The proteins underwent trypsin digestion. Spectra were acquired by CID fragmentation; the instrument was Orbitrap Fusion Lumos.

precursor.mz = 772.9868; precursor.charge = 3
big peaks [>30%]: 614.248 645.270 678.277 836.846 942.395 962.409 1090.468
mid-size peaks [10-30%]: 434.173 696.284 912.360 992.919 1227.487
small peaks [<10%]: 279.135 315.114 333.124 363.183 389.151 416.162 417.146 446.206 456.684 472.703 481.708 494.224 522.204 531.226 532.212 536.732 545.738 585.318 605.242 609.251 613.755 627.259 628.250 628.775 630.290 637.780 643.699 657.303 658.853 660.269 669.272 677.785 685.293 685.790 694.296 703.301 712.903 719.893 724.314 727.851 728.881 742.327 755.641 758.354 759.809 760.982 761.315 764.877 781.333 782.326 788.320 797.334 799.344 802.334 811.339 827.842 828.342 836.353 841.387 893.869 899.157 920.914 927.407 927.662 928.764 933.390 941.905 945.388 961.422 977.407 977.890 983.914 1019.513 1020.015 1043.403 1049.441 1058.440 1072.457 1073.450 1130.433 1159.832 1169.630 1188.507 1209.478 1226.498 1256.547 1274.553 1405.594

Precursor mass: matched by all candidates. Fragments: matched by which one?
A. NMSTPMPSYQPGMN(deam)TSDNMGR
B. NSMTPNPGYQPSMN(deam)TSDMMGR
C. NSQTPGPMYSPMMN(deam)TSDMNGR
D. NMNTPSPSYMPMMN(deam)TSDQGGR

The peptide is NSMTPNPGYQPSMN(deam)TSDMMGR (B). How many b and y ions does each candidate match? 8 for A, 30 for B, 1 for C and 4 for D.

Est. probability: 99%
Annotation:
315.114 → b3-H2O
333.124 → b3
363.183 → y3
416.162 → b4-H2O
417.146 → b4-NH3
434.173 → b4
446.206 → int PGYQ
456.684 → y8 2+
494.224 → y4
522.204 → y9 2+
531.226 → b5
532.212 → int PSMN(deam)T
605.242 → y11-H2O 2+
609.251 → y5
614.248 → y11 2+
627.259 → b6-H2O
630.290 → int PGYQPS
645.270 → b6
657.303 → int PNPGYQ
669.272 → y12-H2O 2+
678.277 → y12 2+
696.284 → y6
724.314 → b7-H2O
742.327 → b7
759.809 → y13 2+
781.333 → b8-H2O
788.320 → y14 2+
797.334 → y7
799.344 → b8
827.842 → y15-H2O 2+
828.342 → y15-H2O 2+ iso1
836.846 → y15 2+
893.869 → y16 2+
912.360 → y8
933.390 → y17-H2O 2+
942.395 → y17 2+
945.388 → b9-NH3
962.409 → b9
983.914 → y18-H2O 2+
992.919 → y18 2+
1043.403 → y9
1049.441 → y19-H2O 2+
1058.440 → y19 2+
1072.457 → b10-H2O
1073.450 → b10-NH3
1090.468 → b10
1130.433 → y10
1209.478 → y11-H2O
1227.487 → y11
1256.547 → b12-H2O
1274.553 → b12
1405.594 → b13